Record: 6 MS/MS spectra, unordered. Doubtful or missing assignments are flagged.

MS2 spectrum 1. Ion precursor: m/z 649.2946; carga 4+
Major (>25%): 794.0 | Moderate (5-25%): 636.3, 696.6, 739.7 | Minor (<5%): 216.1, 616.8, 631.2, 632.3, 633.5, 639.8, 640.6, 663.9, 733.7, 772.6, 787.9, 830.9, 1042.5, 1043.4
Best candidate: no confident match

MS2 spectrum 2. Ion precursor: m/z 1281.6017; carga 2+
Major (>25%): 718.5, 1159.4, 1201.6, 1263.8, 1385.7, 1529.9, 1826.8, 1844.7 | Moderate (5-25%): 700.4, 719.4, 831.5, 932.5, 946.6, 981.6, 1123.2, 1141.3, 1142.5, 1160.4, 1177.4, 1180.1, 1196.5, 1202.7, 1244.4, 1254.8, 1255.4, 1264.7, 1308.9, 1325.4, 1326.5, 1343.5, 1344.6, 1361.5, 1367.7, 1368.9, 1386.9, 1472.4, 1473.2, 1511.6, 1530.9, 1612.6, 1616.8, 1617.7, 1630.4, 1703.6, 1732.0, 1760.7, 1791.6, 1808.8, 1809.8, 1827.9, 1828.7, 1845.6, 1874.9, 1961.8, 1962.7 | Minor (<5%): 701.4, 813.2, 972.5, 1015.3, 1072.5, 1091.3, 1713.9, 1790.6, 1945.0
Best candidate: AVSEDVSNGSSGSPSPGDTLPW[Trp->Kynurenin]NLGK
Conf.: 85%
Cleavages seen: 11 of 25 | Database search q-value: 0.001 | Order not shown by the fragments: A1-V2, S3-V6, G9-S10, G12-S13, P14-S15, P16-D18, P21-K26
Fragment matches:
y6-H2O+: 700.4
y6+: 718.5
y6+ isotope: 719.4
y7+: 831.5
y8+: 932.5
y20-H2O++: 972.5
y20++: 981.6
b11-H2O+: 1015.3
b12-H2O+: 1072.5
b13-H2O+: 1159.4
b13-H2O+ isotope: 1160.4
b13+: 1177.4
y24++: 1196.5
y11+: 1201.6
y11+ isotope: 1202.7
b15-H2O+: 1343.5
b15+: 1361.5
y13-H2O+: 1367.7
y13-H2O+ isotope: 1368.9
y13+: 1385.7
y15+: 1529.9
y15+ isotope: 1530.9
b18-H2O+: 1612.6
y16+: 1616.8
y16+ isotope: 1617.7
y18+: 1760.7
b20-H2O+: 1826.8
b20-H2O+ isotope: 1827.9
b20+: 1844.7
b20+ isotope: 1845.6
y19+: 1874.9
y20-NH3+: 1945.0
y20+: 1961.8
y20+ isotope: 1962.7

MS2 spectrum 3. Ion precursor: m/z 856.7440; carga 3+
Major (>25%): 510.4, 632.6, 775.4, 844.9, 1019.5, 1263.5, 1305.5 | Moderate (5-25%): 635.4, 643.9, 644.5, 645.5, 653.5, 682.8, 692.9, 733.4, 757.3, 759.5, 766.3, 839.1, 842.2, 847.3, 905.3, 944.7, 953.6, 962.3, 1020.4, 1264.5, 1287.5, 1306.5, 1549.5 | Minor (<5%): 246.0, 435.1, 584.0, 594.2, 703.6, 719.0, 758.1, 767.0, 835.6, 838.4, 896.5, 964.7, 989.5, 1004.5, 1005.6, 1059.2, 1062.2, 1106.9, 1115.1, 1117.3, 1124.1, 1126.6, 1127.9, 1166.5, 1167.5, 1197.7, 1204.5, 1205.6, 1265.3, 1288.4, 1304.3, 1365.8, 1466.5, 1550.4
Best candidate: VW[Dioxidation]EDRPSSAGSTPFPYNPLIM[Oxidation]R
Conf.: 70%
Fragment matches:
y3+: 435.1
y8++: 510.4
y10++: 632.6
b12-H2O++: 644.5
y5+: 645.5
b12++: 653.5
y11++: 682.8
b14-H2O++: 766.3
b14++: 775.4
b17++: 962.3
b8+: 989.5
y8+: 1019.5
y8+ isotope: 1020.4
b20++: 1124.1
y9+: 1166.5
b21++: 1197.7
b11+: 1204.5
b11+ isotope: 1205.6
y10+: 1263.5
y10+ isotope: 1264.5
b12-H2O+: 1287.5
b12-H2O+ isotope: 1288.4
b12+: 1305.5
b12+ isotope: 1306.5
b14+: 1549.5
b14+ isotope: 1550.4

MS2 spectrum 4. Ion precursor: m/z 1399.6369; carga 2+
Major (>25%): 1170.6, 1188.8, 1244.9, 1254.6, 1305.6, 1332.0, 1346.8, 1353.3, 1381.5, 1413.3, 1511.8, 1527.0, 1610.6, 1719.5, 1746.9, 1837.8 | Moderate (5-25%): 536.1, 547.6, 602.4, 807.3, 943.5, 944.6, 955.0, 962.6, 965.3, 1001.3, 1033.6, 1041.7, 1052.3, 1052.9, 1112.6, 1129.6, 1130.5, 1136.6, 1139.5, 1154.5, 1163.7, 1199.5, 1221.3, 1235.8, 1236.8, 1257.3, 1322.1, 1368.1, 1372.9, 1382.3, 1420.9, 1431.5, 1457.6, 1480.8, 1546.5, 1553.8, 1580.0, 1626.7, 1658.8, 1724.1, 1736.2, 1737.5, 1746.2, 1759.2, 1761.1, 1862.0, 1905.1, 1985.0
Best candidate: [Acetyl]-LLEDGEDFNLGDALDSSNSM[Oxidation]QTIQK
Conf.: 35%
Fragment matches:
b8-H2O+: 943.5
y8+: 965.3
y19-H2O++: 1041.7
y9+: 1052.3
y10+: 1139.5
b10-H2O+: 1170.6
b10+: 1188.8
y11+: 1254.6
y24++: 1322.1
b13+: 1431.5
y14+: 1553.8
y15+: 1610.6
y16+: 1724.1
b16+: 1746.9
y17+: 1837.8
y18+: 1985.0

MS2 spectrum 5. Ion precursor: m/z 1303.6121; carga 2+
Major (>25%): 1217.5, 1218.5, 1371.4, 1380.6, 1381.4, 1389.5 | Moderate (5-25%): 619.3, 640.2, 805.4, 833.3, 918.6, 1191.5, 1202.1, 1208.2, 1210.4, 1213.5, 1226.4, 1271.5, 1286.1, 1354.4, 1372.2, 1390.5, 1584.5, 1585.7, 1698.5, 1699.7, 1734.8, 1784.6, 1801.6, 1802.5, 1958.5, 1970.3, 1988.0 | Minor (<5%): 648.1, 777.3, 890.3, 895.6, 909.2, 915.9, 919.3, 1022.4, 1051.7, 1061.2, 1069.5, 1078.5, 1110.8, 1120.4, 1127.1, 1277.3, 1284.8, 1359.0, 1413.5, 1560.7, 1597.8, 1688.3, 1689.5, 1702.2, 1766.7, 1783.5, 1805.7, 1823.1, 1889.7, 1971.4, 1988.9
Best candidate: SVSLTC[Carbamidomethyl]M[Oxidation]INGFYPSDISVE[Methyl]WE[Methyl]K
Conf.: 85%
Cleavages seen: 10 of 21 | Order not shown by the fragments: S1-V2, S3-C6, M7-I8, G10-F11, S14-D15, S17-V18, E19-K22
Fragment matches:
y4+: 619.3
b6+: 648.1
b7-H2O+: 777.3
y6+: 805.4
b8-H2O+: 890.3
y7+: 918.6
b9+: 1022.4
b10-H2O+: 1061.2
y9+: 1120.4
y20++: 1210.4
y10+: 1217.5
y10+ isotope: 1218.5
b11+: 1226.4
b12-H2O+: 1371.4
b12-H2O+ isotope: 1372.2
y11+: 1380.6
y11+ isotope: 1381.4
b12+: 1389.5
b12+ isotope: 1390.5
y13+: 1584.5
y13+ isotope: 1585.7
y14+: 1698.5
y14+ isotope: 1699.7
b16-NH3+: 1784.6
b16+: 1801.6
b16+ isotope: 1802.5
b18+: 1988.0
b18+ isotope: 1988.9

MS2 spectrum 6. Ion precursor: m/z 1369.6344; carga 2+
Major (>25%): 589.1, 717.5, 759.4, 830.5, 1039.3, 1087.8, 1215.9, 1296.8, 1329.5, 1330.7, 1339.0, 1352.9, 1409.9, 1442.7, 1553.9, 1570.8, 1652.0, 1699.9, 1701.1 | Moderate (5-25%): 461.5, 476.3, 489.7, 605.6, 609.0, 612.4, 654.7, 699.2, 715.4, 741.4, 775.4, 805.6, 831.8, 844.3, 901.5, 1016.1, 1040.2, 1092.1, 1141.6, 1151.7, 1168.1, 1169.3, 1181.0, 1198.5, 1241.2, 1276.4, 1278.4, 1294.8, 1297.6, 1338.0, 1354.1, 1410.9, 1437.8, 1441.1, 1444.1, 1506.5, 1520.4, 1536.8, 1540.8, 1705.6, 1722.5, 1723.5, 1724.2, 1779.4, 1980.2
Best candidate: LQM[Oxidation]EAGLC[Trioxidation]EEQLNQADALLQSDVR
Conf.: 85%
Cleavages seen: 12 of 23 | Protein: Plectin (PLEC, Q15149) | Order not shown by the fragments: L1-A5, G6-L7, C8-E9, A15-D16, L19-Q20, S21-R24
Fragment matches:
y4+: 476.3
b5+: 589.1
y6+: 717.5
b7-H2O+: 741.4
b7+: 759.4
y7+: 830.5
y8+: 901.5
b9+: 1039.3
b9+ isotope: 1040.2
y10+: 1087.8
y11-NH3+: 1198.5
y11+: 1215.9
b11-H2O+: 1278.4
b11+: 1296.8
y12+: 1329.5
b12+: 1409.9
b12+ isotope: 1410.9
y13+: 1442.7
b13-NH3+: 1506.5
y14+: 1570.8
y15+: 1699.9
y15+ isotope: 1701.1
b15-NH3+: 1705.6

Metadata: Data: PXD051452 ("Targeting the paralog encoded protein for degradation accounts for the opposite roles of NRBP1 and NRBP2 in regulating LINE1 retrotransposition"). Sample origin: Homo sapiens. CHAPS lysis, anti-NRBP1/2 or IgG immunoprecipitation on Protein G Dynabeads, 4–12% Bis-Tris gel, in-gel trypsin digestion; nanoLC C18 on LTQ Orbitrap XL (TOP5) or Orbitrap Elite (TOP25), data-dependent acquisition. Digestion protease: trypsin. Fragments were measured at unit resolution, so match them within 0.5 m/z.